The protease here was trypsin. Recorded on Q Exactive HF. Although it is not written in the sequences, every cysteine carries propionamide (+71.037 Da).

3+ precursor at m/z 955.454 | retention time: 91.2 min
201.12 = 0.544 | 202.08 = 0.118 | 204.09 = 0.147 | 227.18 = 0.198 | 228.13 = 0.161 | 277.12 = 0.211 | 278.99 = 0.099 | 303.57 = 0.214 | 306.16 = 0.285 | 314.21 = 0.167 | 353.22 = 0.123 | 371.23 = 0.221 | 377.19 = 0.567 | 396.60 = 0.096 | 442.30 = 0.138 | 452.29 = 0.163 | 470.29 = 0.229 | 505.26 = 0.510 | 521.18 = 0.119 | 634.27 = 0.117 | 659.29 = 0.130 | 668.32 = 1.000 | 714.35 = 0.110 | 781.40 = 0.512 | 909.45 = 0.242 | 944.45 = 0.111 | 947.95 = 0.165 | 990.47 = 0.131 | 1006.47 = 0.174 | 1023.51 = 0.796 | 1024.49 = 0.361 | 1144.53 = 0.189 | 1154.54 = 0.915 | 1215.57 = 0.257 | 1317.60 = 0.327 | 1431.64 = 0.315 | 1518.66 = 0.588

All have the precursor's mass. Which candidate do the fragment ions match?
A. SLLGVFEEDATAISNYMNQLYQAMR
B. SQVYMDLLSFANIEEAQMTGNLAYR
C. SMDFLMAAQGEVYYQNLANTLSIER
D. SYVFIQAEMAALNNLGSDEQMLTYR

Result: A, SLLGVFEEDATAISNYMNQLYQAMR. Series b and y, matched ions: 16 for A, 0 for B, 0 for C and 0 for D.

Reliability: 99%
Fragment ions:
ion	m/z
b2	201.12
int LL	227.18
int FE	277.12
y2	306.16
b3	314.21
b4-18	353.22
b4	371.23
y3	377.19
a5	442.30
b5-18	452.29
b5	470.29
y4	505.26
int FEED	521.18
y5	668.32
y6	781.40
y7	909.45
b9	990.47
y8-17	1006.47
y8	1023.51
b11-18	1144.53
y9	1154.54
b12-18	1215.57
y10	1317.60
y11	1431.64
y12	1518.66